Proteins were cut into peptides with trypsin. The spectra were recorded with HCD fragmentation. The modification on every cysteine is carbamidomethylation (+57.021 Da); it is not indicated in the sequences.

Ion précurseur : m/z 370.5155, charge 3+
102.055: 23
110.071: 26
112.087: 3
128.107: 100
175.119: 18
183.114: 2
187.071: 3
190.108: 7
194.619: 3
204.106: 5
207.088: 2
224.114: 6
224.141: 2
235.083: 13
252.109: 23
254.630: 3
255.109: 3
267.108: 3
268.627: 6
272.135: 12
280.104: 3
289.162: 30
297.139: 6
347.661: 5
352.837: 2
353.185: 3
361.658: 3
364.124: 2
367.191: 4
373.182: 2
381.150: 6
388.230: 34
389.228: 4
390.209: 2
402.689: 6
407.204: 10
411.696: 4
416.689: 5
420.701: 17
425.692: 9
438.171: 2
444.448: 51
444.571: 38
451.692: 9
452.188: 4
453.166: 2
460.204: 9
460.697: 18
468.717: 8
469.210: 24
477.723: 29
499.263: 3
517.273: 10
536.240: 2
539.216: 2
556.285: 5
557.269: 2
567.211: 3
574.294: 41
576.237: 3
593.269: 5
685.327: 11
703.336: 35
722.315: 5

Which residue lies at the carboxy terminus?
It is arginine (R).

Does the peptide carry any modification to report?
Yes (acetylation on the N-terminus).

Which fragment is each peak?
175.119 [y(1)+ +R], 289.162 [y(2)+ +N], 388.230 [y(3)+ +V], 194.619 [y(3)++], 517.273 [y(4)+ +E], 574.294 [y(5)+ +G], 703.336 [y(6)+ +E], 420.701 [y(7)++ +H], 477.723 [y(8)++ +N], 407.204 [b(3)+ +[+42.0106]-INH], 204.106 [b(3)++], 268.627 [b(4)++ +E], 593.269 [b(5)+ +G], 297.139 [b(5)++], 722.315 [b(6)+ +E], 361.658 [b(6)++], 272.135 [y(2)-NH3+], 499.263 [y(4)-H2O+], 556.285 [y(5)-H2O+], 557.269 [y(5)-NH3+], 685.327 [y(6)-H2O+], 411.696 [y(7)-H2O++], 468.717 [y(8)-H2O++], 469.210 [y(8)-NH3++], 576.237 [b(5)-NH3+], 128.107 [a(1)+], 187.071 [EG internal], 224.114 [NH-CO internal], 252.109 [NH internal], 267.108 [HE internal], 381.150 [NHE internal], 438.171 [NHEG internal], 102.055 [Imm-E], 110.071 [Imm-H], 112.087 [Imm-R-NH3]

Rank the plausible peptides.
{"[+42.0106]-INHEGEVNR": "high, 99%"}

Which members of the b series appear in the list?
b3, b4, b5 and b6.